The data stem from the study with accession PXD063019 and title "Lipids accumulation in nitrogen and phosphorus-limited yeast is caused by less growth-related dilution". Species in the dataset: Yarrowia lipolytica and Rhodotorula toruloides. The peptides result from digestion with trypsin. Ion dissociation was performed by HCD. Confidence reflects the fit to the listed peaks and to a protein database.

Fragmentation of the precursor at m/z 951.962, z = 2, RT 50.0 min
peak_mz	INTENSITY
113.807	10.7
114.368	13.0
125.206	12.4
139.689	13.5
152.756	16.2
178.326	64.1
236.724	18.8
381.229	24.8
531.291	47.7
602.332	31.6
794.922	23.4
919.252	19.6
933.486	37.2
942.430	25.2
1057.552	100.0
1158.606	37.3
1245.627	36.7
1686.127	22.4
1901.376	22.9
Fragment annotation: y5 = 531.291; y6 +A = 602.332; y10 = 1057.552; y11 +T = 1158.606; y12 +S = 1245.627
Possible peptides:
#1 TVEAADASTPTAWAPSTAR: 90%
Mods: none
Monoisotopic mass: 1901.9119 Da
Matched intensity: 44%
Protein match: BY PROTMAP: gi|647395809|emb|CDR37525.1| RHTO0S02e15984g1_1 [Rhodosporidium toruloides] (FGENESH: predicted gene_5.3, A0A0K3CDD7)
Protein's organism: Rhodotorula toruloides
Neutral mass: 1901.909 Da